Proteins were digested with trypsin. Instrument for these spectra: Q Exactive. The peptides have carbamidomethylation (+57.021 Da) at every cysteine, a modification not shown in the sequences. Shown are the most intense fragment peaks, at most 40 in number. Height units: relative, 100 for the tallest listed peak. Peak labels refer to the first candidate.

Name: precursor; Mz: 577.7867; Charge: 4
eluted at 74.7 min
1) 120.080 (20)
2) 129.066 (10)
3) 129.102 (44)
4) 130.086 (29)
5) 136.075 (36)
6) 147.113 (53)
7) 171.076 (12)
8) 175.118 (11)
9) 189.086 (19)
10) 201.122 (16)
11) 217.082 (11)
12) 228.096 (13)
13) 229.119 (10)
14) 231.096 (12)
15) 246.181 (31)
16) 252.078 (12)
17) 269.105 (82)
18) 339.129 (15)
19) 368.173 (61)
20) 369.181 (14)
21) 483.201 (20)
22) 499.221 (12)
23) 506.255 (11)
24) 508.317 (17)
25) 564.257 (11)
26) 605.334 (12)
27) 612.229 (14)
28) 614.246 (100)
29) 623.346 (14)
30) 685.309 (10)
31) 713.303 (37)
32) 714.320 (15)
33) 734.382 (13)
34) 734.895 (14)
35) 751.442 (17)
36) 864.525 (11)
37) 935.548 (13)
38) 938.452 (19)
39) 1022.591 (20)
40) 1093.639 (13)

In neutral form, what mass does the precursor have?
Neutral mass = 4 × (m/z − 1.00728) = 2307.118 Da.

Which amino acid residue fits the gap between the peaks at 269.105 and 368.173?
With a residue mass of 99.068, valine (V) matches the gap of 99.068.

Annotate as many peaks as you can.
* 147.113 = y1
* 246.181 = y2
* 508.317 = y4
* 623.346 = y5
* 751.442 = y6
* 864.525 = y7
* 935.548 = y8
* 1022.591 = y9
* 1093.639 = y10
* 734.382 = y14 2+
* 269.105 = b2
* 368.173 = b3
* 499.221 = b4
* 614.246 = b5
* 713.303 = b6
* 129.102 = y1-H2O
* 130.086 = y1-NH3
* 605.334 = y5-H2O
* 171.076 = int ST-H2O
* 189.086 = int ST
* 231.096 = int TE
* 483.201 = int HVMD
* 136.075 = Y immonium

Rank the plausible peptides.
MHVMDVQGSTEASAIKDYVVK (confidence 0.99)

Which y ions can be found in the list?
y1, y2, y4, y5, y6, y7, y8, y9, y10 and y14.

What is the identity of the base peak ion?
The peak at m/z 614.246 comes from b5, that is, the first 5 residues (MHVMD), charge 1+.

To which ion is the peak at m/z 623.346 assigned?
Peak m/z 623.346 -> y5: the last 5 residues (DYVVK), charge 1+.